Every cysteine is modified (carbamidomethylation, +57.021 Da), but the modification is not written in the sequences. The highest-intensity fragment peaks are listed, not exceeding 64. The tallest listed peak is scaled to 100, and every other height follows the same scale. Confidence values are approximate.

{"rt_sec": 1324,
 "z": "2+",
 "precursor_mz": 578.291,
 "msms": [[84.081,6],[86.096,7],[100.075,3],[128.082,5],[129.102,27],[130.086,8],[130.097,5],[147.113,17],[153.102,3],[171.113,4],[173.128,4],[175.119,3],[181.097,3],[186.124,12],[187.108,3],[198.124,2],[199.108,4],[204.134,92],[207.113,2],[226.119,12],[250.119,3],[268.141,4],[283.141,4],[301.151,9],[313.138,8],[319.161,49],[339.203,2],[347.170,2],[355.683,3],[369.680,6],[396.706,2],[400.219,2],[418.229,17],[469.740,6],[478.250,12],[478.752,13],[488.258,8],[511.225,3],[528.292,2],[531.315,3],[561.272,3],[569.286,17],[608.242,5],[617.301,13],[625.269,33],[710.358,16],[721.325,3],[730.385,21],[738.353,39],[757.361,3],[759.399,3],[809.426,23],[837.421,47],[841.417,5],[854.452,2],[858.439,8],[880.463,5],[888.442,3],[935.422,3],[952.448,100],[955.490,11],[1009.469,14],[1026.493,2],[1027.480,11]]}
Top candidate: (pyro)-QRENNLVDGK (very strong)
Modified residues: cyclisation to pyroglutamate on the N-terminus
Molecular formula: C47H78N16O18
Share of listed intensity explained: 75%
Assigned peaks: 952.448 (b8), 204.134 (y2), 319.161 (y3), 837.421 (b7), 738.353 (b6), 625.269 (b5), 129.102 (y1-H2O), 809.426 (a7), 569.286 (prec-H2O 2+), 147.113 (y1), 418.229 (y4), 710.358 (a6), 1009.469 (b9), 186.124 (y2-H2O), 301.151 (y3-H2O), 313.138 (b5 2+), 130.086 (y1-NH3), 86.096 (immonium L/I), 84.081 (immonium K-NH3), 369.680 (b6 2+), 608.242 (b5-NH3), 268.141 (b2), 187.108 (y2-NH3), 935.422 (b8-NH3), 531.315 (y5), 511.225 (b4), 888.442 (y8), 721.325 (b6-NH3), 759.399 (y7), 400.219 (y4-H2O)

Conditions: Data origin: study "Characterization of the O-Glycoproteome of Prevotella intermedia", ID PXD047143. Material from Prevotella intermedia ATCC 25611 = DSM 20706 was analysed. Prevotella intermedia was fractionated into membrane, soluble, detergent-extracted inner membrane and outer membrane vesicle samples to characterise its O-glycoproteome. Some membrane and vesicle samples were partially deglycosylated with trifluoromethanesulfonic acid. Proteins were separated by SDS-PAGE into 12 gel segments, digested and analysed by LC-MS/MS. The digesting enzyme was trypsin. Acquisition instrument: Orbitrap Fusion Lumos.